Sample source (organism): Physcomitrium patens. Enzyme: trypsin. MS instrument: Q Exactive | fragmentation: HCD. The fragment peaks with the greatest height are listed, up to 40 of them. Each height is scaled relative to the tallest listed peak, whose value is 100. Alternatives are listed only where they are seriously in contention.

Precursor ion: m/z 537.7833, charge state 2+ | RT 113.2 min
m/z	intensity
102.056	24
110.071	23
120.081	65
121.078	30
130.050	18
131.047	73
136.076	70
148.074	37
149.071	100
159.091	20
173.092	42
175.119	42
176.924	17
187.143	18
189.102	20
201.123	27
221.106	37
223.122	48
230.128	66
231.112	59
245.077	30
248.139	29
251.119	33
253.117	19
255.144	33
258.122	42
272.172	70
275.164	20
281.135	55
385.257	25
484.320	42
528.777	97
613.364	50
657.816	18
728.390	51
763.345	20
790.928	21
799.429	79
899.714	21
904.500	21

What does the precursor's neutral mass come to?
1073.552 Da; that is (m/z − 1.00728) times 2.

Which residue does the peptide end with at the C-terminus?
That is arginine (R).

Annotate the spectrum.
imm E (102.06) | imm F (120.08) | y1 (175.12) | a2 (248.14) | y2-NH3 (255.14) | b2-H2O (258.12) | y2 (272.17) | y3 (385.26) | y4 (484.32) | parent-H2O++ (528.78) | y5 (613.36) | y6 (728.39) | y7 (799.43)

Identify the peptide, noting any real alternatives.
QFADEVLPR [99%]